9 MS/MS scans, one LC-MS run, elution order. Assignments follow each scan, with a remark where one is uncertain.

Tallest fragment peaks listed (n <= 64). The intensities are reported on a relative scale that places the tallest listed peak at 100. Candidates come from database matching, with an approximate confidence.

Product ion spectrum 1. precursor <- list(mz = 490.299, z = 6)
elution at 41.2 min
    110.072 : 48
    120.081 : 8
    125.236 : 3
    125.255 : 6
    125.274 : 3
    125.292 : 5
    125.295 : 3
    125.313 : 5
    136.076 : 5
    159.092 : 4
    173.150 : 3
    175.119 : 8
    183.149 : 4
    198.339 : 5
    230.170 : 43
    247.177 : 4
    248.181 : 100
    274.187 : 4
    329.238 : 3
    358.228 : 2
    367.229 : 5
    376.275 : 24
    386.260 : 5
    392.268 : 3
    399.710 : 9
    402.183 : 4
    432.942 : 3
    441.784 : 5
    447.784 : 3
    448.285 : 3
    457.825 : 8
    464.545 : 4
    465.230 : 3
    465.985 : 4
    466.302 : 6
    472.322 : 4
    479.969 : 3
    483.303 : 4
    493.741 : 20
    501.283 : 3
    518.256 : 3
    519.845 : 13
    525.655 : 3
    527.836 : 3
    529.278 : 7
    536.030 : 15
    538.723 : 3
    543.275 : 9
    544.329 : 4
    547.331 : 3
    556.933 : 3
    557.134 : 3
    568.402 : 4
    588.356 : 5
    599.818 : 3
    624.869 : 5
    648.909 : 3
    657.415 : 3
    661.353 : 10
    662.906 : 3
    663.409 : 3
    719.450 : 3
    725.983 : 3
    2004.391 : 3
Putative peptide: [TMT6plex]-MATQHMGVLMPIK[TMT6plex]PAHK[TMT6plex]K[TMT6plex] selected as M+2 (secure, 99%)
Annotated peaks: {"imm H": 110.072, "intact tag": 230.170, "y1": 376.275, "b5²⁺": 399.710, "b6²⁺": 465.230, "y6³⁺": 465.985, "b7²⁺": 493.741, "y5²⁺": 519.845, "y8³⁺": 536.030, "b8²⁺": 543.275, "int PIK[TMT6plex]": 568.402, "b9²⁺": 599.818, "b4": 661.353, "int K[TMT6plex]PAH": 663.409}

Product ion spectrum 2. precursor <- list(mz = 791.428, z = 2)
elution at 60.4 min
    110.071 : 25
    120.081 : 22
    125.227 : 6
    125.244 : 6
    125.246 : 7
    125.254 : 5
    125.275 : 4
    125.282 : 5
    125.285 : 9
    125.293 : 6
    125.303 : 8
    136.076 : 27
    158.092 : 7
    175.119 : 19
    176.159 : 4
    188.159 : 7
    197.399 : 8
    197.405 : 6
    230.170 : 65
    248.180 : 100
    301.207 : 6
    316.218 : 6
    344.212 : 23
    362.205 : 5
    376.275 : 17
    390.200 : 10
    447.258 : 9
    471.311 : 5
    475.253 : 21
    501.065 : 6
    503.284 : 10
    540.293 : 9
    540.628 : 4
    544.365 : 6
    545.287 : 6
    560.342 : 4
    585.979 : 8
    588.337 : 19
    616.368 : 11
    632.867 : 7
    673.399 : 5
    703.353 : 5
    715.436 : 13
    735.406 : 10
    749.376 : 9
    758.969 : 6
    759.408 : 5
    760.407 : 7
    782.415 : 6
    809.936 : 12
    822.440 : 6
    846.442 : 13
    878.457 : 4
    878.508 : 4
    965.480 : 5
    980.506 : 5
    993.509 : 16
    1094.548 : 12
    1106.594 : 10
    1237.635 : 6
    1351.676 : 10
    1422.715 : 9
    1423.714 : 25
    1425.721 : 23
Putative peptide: [TMT6plex]-NMLFSGTNIAAGR selected as M+1 (secure, 98%)
Annotated peaks: {"imm F": 120.081, "y1-NH3": 158.092, "y1": 175.119, "intact tag": 230.170, "a1": 316.218, "b1": 344.212, "a2": 447.258, "b2": 475.253, "y11-NH3²⁺": 545.287, "a3": 560.342, "b3": 588.337, "b4": 735.406, "y8": 759.408, "y8 isotope": 760.407, "p-NH3²⁺": 782.415, "b5": 822.440, "y9": 846.442, "b7": 980.506, "y10": 993.509, "b8": 1094.548, "y11": 1106.594, "y12": 1237.635}

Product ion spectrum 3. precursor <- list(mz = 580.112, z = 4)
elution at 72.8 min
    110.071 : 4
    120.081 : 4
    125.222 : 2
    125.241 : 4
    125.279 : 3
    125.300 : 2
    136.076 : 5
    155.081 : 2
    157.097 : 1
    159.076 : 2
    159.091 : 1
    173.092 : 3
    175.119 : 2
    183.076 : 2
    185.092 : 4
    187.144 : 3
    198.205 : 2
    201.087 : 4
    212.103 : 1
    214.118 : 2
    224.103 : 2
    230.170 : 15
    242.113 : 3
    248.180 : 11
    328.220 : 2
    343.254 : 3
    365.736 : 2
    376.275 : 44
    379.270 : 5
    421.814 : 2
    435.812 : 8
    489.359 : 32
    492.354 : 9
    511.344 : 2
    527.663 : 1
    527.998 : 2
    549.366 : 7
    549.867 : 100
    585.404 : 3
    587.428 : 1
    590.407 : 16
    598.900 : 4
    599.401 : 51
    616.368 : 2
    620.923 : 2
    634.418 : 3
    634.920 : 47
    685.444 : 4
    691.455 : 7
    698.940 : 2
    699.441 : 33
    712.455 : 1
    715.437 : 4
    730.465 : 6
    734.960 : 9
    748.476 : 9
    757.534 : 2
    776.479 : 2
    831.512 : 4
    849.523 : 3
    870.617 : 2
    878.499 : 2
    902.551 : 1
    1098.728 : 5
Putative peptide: [TMT6plex]-K[TMT6plex]VALLDVAEATGTTLK[TMT6plex] (secure, 99%)
Annotated peaks: {"int AT-H2O": 155.081, "int TG": 159.076, "int AT": 173.092, "int AE-H2O": 183.076, "int AE": 201.087, "intact tag": 230.170, "y5-H2O²⁺": 365.736, "y1": 376.275, "b3²⁺": 379.270, "b4²⁺": 435.812, "y2": 489.359, "b5²⁺": 492.354, "b6²⁺": 549.867, "b1": 587.428, "y3": 590.407, "b7²⁺": 599.401, "b8²⁺": 634.920, "y4": 691.455, "b9²⁺": 699.441, "y5-H2O": 730.465, "b10²⁺": 734.960, "y5": 748.476, "b3": 757.534, "b11-H2O²⁺": 776.479, "y6-H2O": 831.512, "y6": 849.523, "b4": 870.617, "y7-H2O": 902.551, "b6": 1098.728}

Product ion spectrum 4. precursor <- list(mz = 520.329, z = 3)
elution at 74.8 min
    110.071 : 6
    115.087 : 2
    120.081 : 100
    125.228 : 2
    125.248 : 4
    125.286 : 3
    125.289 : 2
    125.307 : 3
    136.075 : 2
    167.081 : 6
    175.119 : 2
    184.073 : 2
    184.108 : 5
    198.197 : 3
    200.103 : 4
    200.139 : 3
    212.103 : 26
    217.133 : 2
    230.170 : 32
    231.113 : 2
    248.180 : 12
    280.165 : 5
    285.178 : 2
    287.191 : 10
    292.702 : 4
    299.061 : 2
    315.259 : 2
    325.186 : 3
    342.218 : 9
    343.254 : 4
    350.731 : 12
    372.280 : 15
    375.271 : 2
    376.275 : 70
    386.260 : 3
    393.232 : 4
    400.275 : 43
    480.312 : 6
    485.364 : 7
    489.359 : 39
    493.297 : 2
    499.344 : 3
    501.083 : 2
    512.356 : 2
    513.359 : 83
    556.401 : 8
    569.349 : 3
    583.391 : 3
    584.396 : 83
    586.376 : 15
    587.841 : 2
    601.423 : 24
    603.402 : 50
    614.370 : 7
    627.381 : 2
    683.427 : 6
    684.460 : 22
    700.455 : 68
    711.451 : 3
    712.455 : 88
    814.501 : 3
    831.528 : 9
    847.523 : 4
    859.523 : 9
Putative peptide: [TMT6plex]-GILAQFPNIK[TMT6plex] (secure, 99%)
Annotated peaks: {"imm F": 120.081, "int PN-CO": 184.108, "int AQ": 200.103, "int PN": 212.103, "intact tag": 230.170, "b1": 287.191, "int PNI": 325.186, "y4-NH3²⁺": 342.218, "y4²⁺": 350.731, "a2": 372.280, "y1": 376.275, "b2": 400.275, "a3": 485.364, "y2": 489.359, "b3": 513.359, "a4": 556.401, "b4": 584.396, "y3-NH3": 586.376, "y3": 603.402, "y4-NH3": 683.427, "a5": 684.460, "y4": 700.455, "b5": 712.455, "a6": 831.528, "y5": 847.523, "b6": 859.523}

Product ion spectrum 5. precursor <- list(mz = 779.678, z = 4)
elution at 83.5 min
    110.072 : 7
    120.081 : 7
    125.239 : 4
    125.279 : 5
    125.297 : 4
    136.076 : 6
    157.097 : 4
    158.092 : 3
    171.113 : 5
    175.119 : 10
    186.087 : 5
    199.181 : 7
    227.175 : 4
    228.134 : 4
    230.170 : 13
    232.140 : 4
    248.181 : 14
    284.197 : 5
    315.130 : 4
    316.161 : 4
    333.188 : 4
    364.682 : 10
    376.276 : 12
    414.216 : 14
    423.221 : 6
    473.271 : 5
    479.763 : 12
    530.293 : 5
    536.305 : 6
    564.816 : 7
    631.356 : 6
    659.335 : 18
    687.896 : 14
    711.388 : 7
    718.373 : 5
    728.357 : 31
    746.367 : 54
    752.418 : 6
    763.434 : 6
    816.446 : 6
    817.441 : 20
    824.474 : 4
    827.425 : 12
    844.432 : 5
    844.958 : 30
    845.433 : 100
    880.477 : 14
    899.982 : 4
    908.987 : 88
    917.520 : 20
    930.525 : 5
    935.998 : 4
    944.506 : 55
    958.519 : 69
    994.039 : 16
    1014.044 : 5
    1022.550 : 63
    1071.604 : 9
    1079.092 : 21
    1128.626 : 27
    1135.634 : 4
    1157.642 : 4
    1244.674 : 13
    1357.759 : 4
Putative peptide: [TMT6plex]-GWGESVIIGVAGAGQEISTRPFQLVTGR selected as M+1 (secure, 99%)
Annotated peaks: {"imm F": 120.081, "int GV": 157.097, "y1-NH3": 158.092, "int IG": 171.113, "y1": 175.119, "int GQ": 186.087, "int II-CO": 199.181, "int II": 227.175, "int GVA": 228.134, "intact tag": 230.170, "y2": 232.140, "int IIG": 284.197, "int GQE": 315.130, "y3-NH3": 316.161, "y3": 333.188, "b2": 473.271, "b3": 530.293, "y11²⁺": 631.356, "b4": 659.335, "y12²⁺": 687.896, "a5": 718.373, "b5-H2O": 728.357, "b5": 746.367, "y13²⁺": 752.418, "y14²⁺": 816.446, "a6": 817.441, "b6-H2O": 827.425, "y15²⁺": 844.958, "b6": 845.433, "y16²⁺": 880.477, "y17-H2O²⁺": 899.982, "y17²⁺": 908.987, "y8": 917.520, "a7": 930.525, "y18-NH3²⁺": 935.998, "y18²⁺": 944.506, "b7": 958.519, "y19²⁺": 994.039, "y20-NH3²⁺": 1014.044, "y20²⁺": 1022.550, "b8": 1071.604, "y21²⁺": 1079.092, "b9": 1128.626, "y22²⁺": 1135.634, "y10-NH3": 1157.642, "y11-NH3": 1244.674, "y12-NH3": 1357.759}

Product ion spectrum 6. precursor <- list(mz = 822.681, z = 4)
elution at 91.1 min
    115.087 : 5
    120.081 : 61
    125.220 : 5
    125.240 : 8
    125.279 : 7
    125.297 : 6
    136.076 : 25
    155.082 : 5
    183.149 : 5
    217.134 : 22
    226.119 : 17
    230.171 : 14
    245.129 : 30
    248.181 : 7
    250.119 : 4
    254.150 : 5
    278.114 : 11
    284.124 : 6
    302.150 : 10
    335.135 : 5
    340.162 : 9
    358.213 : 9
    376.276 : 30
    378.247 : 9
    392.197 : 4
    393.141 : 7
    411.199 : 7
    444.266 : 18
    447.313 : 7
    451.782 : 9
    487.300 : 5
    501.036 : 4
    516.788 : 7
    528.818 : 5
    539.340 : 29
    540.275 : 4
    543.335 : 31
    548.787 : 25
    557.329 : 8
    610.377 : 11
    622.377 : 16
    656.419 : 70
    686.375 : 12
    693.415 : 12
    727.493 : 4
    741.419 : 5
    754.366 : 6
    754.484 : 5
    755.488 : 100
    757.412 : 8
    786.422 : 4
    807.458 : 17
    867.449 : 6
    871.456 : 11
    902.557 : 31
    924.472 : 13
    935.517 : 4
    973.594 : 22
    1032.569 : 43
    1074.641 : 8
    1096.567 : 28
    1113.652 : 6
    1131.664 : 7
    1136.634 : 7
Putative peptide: [TMT6plex]-VDVIVFATGYNYDFPFLPQNAM[Oxidation]YK[TMT6plex] selected as M+1 (secure, 98%)
Annotated peaks: {"imm F": 120.081, "imm Y": 136.076, "int FP-CO": 217.134, "int PQ": 226.119, "intact tag": 230.171, "int FP": 245.129, "int YN-CO": 250.119, "int YN": 278.114, "int GYN": 335.135, "int PQN": 340.162, "int PFL": 358.213, "y1": 376.276, "int FPF": 392.197, "int NYD": 393.141, "int PQNA": 411.199, "b2": 444.266, "y7-CH4SO²⁺": 516.788, "y2": 539.340, "y7-NH3²⁺": 540.275, "b3": 543.335, "y7²⁺": 548.787, "y3-CH4SO": 622.377, "b4": 656.419, "y3": 686.375, "y4-CH4SO": 693.415, "a5": 727.493, "b5": 755.488, "y4": 757.412, "y5-CH4SO": 807.458, "y5": 871.456, "b6": 902.557, "y6-CH4SO": 935.517, "b7": 973.594, "y7-CH4SO": 1032.569, "b8": 1074.641, "y7": 1096.567, "b9-H2O": 1113.652, "b9": 1131.664}

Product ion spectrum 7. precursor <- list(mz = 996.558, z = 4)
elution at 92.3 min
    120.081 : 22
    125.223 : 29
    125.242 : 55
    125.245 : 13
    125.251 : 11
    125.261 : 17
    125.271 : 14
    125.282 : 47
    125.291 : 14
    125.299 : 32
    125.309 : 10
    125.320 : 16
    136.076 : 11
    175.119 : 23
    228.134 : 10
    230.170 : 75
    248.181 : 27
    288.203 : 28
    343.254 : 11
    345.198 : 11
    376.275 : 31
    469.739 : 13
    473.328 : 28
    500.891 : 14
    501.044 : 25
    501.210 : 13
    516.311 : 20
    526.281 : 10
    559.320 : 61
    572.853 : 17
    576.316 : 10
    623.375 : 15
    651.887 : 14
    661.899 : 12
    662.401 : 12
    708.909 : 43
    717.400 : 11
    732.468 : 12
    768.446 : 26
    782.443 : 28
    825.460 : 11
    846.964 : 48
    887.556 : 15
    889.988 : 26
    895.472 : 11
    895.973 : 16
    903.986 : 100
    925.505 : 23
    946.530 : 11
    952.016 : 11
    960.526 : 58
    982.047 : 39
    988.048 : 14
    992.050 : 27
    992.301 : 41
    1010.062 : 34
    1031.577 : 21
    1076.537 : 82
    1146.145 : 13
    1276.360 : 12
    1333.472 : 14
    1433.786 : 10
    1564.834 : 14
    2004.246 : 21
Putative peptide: [TMT6plex]-DLK[TMT6plex]SELTGNFENLVIATLMK[TMT6plex]PSAFDAAELR selected as M+2 (secure, 99%)
Annotated peaks: {"imm F": 120.081, "y1": 175.119, "int NL": 228.134, "intact tag": 230.170, "y2": 288.203, "b1": 345.198, "b5²⁺": 516.311, "y5": 559.320, "b6²⁺": 572.853, "b7²⁺": 623.375, "b8²⁺": 651.887, "b9²⁺": 708.909, "y11²⁺": 717.400, "b10²⁺": 782.443, "b11²⁺": 846.964, "y14²⁺": 889.988, "b12-NH3²⁺": 895.472, "b12-NH3²⁺ isotope": 895.973, "b12²⁺": 903.986, "y15²⁺": 925.505, "b13-NH3²⁺": 952.016, "b13²⁺": 960.526, "y16²⁺": 982.047, "b14²⁺": 1010.062, "y17²⁺": 1031.577, "y10": 1076.537, "y11": 1433.786, "y12": 1564.834}

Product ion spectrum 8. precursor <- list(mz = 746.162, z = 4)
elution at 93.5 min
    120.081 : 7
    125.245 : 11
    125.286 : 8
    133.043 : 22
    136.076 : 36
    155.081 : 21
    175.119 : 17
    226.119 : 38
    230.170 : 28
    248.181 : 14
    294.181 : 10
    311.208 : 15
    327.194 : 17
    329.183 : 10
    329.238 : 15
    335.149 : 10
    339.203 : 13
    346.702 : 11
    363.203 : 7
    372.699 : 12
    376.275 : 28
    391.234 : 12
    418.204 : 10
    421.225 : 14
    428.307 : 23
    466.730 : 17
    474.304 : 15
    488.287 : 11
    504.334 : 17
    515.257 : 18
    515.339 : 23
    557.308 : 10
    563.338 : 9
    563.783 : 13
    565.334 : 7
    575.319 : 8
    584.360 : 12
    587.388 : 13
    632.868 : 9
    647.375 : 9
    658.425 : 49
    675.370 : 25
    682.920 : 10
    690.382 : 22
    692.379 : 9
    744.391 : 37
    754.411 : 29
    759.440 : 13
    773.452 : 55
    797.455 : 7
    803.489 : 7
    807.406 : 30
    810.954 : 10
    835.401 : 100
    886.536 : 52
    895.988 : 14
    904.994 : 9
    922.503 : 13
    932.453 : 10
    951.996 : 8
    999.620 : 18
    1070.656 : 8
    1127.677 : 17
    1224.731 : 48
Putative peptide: [TMT6plex]-VVSC[Carbamidomethyl]C[Carbamidomethyl]PPPPVSLAYPGAIIDALSVLR selected as M+1 (secure, 99%)
Annotated peaks: {"imm C(cam)": 133.043, "imm Y": 136.076, "int PG": 155.081, "y1": 175.119, "int PGA": 226.119, "intact tag": 230.170, "int PPV": 294.181, "b1": 329.238, "int PGAI": 339.203, "int PPPV": 391.234, "b2": 428.307, "y4": 474.304, "int PPPPV": 488.287, "b3": 515.339, "int PPVSLA": 565.334, "int PPPPVS": 575.319, "y5": 587.388, "a4": 647.375, "y6": 658.425, "b4": 675.370, "y7": 773.452, "a5": 807.406, "b5": 835.401, "y8": 886.536, "b6": 932.453, "y9": 999.620, "y10": 1070.656, "y11": 1127.677, "y12": 1224.731}

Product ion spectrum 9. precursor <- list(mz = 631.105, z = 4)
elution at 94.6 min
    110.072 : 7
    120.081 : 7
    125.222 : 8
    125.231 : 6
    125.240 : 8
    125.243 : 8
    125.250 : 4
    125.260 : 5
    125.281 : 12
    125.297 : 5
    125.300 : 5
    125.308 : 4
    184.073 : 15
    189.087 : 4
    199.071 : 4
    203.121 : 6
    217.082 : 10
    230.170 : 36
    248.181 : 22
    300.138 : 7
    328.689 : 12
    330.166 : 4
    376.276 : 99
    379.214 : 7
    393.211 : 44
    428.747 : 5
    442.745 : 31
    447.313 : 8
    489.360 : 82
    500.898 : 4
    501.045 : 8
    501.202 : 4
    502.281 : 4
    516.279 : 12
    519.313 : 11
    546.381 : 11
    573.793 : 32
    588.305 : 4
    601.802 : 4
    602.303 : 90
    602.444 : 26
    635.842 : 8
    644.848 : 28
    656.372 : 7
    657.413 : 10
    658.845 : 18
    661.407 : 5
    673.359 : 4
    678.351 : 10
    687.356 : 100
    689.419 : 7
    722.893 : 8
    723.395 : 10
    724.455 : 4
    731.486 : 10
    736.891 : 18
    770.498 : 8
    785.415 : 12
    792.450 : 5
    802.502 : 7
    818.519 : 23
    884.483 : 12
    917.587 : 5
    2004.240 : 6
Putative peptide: none found

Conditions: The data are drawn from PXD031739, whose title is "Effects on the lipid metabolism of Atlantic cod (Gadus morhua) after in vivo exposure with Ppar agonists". Species sampled: Gadus morhua. Experimental condition: material: liver. Peptides were generated by digestion with trypsin. Fragmentation: HCD; instrument: Q Exactive.